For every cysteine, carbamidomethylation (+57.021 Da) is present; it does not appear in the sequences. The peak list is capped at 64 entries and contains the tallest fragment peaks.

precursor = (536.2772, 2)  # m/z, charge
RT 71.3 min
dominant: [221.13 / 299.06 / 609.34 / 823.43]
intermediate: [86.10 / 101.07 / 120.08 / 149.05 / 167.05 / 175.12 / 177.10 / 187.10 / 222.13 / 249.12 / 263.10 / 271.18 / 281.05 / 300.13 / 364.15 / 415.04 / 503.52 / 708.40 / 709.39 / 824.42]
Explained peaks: 175.12 y1 +R, 609.34 y5, 708.40 y6 +V, 823.43 y7 +D, 249.12 b2 +TF, 364.15 b3 +D, 271.18 y2-NH3, 221.13 a2, 263.10 internal-FD, 86.10 L/I immonium, 120.08 F immonium
Top candidate: TFDVASYLR, probability 0.99
PTMs: none
Theoretical neutral mass: 1070.5397 Da
Error: +0.2 ppm
Explained intensity: 65%
From protein: Cyclic-di-AMP phosphodiesterase (SPD_2032, A0A0H2ZQZ4)
Protein positions: 510-518
Precursor neutral mass: 1070.540 Da

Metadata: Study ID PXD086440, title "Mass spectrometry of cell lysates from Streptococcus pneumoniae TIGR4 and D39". The study's record names Streptococcus pneumoniae TIGR4 and Streptococcus pneumoniae D39. The sample was digested using trypsin. Instrument | Q Exactive HF.